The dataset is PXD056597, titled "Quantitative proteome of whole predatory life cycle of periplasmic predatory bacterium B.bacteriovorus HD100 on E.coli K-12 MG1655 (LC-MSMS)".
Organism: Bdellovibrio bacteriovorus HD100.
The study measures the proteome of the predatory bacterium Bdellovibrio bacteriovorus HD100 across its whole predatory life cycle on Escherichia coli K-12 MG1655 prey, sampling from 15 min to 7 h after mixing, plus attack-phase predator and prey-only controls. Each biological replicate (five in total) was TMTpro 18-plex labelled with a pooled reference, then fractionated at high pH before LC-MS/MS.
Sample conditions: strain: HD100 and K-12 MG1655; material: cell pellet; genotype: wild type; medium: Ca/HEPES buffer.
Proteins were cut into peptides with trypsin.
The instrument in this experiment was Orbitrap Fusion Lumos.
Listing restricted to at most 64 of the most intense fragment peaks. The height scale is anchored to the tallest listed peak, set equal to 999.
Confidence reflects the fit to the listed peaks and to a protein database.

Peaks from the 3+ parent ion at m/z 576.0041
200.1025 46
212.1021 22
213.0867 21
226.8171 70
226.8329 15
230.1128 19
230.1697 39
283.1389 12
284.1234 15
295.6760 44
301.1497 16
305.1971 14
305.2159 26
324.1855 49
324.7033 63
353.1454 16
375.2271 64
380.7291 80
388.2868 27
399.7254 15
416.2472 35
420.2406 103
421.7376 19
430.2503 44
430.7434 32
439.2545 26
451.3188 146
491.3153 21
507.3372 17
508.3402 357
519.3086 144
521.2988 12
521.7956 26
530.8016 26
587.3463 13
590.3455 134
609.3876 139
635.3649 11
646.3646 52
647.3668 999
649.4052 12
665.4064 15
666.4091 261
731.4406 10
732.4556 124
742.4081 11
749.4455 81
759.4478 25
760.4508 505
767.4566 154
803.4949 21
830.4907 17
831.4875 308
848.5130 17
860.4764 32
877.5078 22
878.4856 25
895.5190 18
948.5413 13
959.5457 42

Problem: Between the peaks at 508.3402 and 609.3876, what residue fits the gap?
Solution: The residue mass of threonine (T) is 101.0477, which matches the gap of 101.0474.

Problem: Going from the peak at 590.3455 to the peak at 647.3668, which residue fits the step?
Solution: The two peaks differ by 57.0213; this matches glycine (G), residue mass 57.0215.

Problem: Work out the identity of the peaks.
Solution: 200.1025 -> int. AQ, 212.1021 -> int. QT-H2O, 230.1128 -> int. QT, 283.1389 -> int. AQT-H2O, 301.1497 -> int. AQT, 305.1971 -> y3 2+, 305.2159 -> cleaved tag, 324.7033 -> y4-H2O 2+, 375.2271 -> y5-H2O 2+, 420.2406 -> b1, 439.2545 -> y6-H2O 2+, 451.3188 -> y1, 491.3153 -> a2, 508.3402 -> y2, 519.3086 -> b2, 590.3455 -> b3, 609.3876 -> y3, 647.3668 -> b4, 666.4091 -> y4, 732.4556 -> a5, 749.4455 -> y5-H2O, 760.4508 -> b5, 767.4566 -> y5, 803.4949 -> a6, 831.4875 -> b6, 877.5078 -> y6-H2O, 878.4856 -> y6-NH3, 895.5190 -> y6, 948.5413 -> y7-H2O, 959.5457 -> b7

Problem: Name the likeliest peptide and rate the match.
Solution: (+304.21)-DVAGLAQTGTGK(+304.21) [almost certain, 99%]

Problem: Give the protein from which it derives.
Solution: ATP-dependent RNA helicase (rhlB, Q6MHS8), residues 40 to 51.

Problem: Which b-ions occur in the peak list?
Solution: b1, b2, b3, b4, b5, b6 and b7.